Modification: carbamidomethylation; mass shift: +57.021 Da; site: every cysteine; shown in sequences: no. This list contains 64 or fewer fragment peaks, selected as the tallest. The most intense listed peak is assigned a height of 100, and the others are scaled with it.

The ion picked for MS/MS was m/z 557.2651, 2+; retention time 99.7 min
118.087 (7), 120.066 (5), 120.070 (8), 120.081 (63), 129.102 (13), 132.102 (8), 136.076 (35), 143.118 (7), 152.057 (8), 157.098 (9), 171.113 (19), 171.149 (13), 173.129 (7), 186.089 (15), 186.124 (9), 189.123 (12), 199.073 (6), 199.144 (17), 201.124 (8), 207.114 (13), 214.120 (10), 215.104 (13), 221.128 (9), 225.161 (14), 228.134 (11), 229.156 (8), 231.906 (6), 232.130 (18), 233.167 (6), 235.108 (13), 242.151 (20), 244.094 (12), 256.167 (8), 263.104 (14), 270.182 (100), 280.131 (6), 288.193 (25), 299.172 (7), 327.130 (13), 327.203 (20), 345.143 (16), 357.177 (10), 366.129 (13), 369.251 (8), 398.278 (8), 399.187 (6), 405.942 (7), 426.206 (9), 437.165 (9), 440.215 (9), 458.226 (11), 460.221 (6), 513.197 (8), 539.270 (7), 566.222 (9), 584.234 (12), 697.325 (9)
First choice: FSYDAIGQNV
Posterior probability: 90%
Modified residues: none | Theoretical neutral mass: 1112.5138 Da | Error: +1.6 ppm | Share of listed intensity explained: 35% | Cleavages seen: 6 of 9 | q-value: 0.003 | Cleavage: one end was not made by the enzyme | Stretches of unproven order: F1-S2, Y3-D4, G7-Q8
Assignments:
  118.087 y1
  120.081 immonium F
  136.076 immonium Y
  207.114 a2
  214.120 y2-H2O
  215.104 y2-NH3
  232.130 y2
  235.108 b2
  242.151 int(AIG)
  299.172 int(IGQ)
  357.177 int(DAIG)
  366.129 int(SYD)
  437.165 int(SYDA)
  513.197 b4
  566.222 b5-H2O
  584.234 b5
  697.325 b6

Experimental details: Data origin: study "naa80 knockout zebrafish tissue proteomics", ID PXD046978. The sample was prepared from Danio rerio. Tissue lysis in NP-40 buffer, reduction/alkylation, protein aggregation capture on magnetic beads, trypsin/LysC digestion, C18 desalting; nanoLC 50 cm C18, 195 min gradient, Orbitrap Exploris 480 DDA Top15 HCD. Sample conditions: material: gut; genotype: wild type. The enzyme used for digestion was trypsin. The instrument in this experiment was Orbitrap Exploris 480; ions were fragmented by HCD.